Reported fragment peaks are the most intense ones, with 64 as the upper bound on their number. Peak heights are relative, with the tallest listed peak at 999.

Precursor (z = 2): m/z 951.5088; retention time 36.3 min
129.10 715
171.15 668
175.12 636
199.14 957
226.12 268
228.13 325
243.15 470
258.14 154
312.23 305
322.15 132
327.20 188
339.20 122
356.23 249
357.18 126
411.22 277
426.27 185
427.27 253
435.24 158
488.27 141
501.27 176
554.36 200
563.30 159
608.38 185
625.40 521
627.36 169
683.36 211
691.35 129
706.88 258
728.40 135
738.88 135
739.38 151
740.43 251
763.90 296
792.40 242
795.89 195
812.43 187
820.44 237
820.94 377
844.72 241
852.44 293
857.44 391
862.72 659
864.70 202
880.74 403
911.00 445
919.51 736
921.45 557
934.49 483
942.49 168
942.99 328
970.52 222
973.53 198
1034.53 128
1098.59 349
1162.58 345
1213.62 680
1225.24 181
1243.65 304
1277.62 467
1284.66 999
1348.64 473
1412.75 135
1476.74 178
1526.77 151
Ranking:
* VVLNKADQIETQQLM[+15.9949]R (99%)
Modified residues: oxidation on M15
Mass error: -0.5 ppm
Bond coverage: 14 of 15
Observed mass: 1901.003 Da
Stretches of unproven order: none
What each peak is: y1 (175.12); y2 (322.15); y3 (435.24); y4 (563.30); y5 (691.35); y6 (792.40); y7 (921.45); y8 (1034.53); y9 (1162.58); y10 (1277.62); y12 (1476.74); y12^2 (738.88); y13^2 (795.89); y14^2 (852.44); b2 (199.14); b3 (312.23); b4 (426.27); b5 (554.36); b6 (625.40); b7 (740.43); y5-CH4SO (627.36); y6-CH4SO (728.40); y7-CH4SO (857.44); y8-CH4SO (970.52); y9-CH4SO (1098.59); y10-CH4SO (1213.62); y11-CH4SO (1284.66); y12-CH4SO (1412.75); y12-CH4SO^2 (706.88); y13-CH4SO^2 (763.90); y14-CH4SO^2 (820.44); b6-NH3 (608.38); a2 (171.15); p-CH4SO^2 (919.51); p-NH3^2 (942.99); internal VLN (327.20); internal LNK (356.23); internal DQI (357.18); internal LNKA (427.27); y12^2 13C (739.38); y14-CH4SO^2 13C (820.94)

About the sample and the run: The sample is from Homo sapiens. Experimental condition: material: lung tissue, laser capture microdissected; clinical group: non-fibrotic control. Digestion of the proteins employed trypsin. Note that the data were acquired on Q Exactive HF with HCD fragmentation.